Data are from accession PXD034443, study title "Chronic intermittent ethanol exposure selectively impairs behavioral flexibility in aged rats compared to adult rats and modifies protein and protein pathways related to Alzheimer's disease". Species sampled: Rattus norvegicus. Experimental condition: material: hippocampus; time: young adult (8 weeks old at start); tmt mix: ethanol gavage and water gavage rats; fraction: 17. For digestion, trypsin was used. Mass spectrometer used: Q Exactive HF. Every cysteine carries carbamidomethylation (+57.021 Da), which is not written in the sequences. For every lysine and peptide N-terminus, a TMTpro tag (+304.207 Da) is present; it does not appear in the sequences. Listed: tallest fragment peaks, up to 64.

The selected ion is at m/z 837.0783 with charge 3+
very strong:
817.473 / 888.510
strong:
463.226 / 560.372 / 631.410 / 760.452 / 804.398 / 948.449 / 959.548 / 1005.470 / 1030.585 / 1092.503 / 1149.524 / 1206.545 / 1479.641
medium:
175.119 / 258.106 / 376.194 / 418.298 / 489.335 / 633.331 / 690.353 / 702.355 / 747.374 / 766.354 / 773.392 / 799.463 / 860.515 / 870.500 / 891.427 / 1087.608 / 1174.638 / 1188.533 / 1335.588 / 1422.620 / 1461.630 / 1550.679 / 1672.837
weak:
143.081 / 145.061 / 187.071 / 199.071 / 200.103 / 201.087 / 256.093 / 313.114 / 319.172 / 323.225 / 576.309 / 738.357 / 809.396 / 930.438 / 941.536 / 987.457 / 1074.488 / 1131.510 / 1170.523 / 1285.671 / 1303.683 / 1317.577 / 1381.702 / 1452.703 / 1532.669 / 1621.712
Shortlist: {"LAAAEGAAAGSEGGSGGSGGGGISGGSR": 0.99}
Elemental formula: C93[13C]7H166N32[15N]2O41
Theoretical neutral mass: 2508.2125 Da
Error: +0.2 ppm
Share of listed intensity explained: 93%
Bonds covered: 26 of 27
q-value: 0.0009
From protein: Proline rich 36 (Prr36, D3ZUH5)
Residues: 1000-1027
Precursor neutral mass: 2508.213 Da
Residues the ladder does not order: G26-S27
Ions assigned: 143.081 int AA, 145.061 int GS, 175.119 y1, 187.071 int EG, 200.103 int GAA, 201.087 int AE, 258.106 int AEG, 319.172 y3, 376.194 y4, 418.298 b1, 463.226 y5, 489.335 b2, 560.372 b3, 576.309 y6, 631.410 b4, 633.331 y7, 690.353 y8, 747.374 y9, 760.452 b5, 799.463 b6-H2O, 804.398 y10, 817.473 b6, 860.515 a7, 870.500 b7-H2O, 888.510 b7, 891.427 y11, 930.438 y12-H2O, 941.536 b8-H2O, 948.449 y12, 959.548 b8, 987.457 y13-H2O, 1005.470 y13, 1030.585 b9, 1074.488 y14-H2O, 1087.608 b10, 1092.503 y14, 1131.510 y15-H2O, 1149.524 y15, 1174.638 b11, 1188.533 y16-H2O, 1206.545 y16, 1285.671 b12-H2O, 1303.683 b12, 1317.577 y17-H2O, 1335.588 y17, 1422.620 y18, 1461.630 y19-H2O, 1479.641 y19, 1532.669 y20-H2O, 1550.679 y20, 1621.712 y21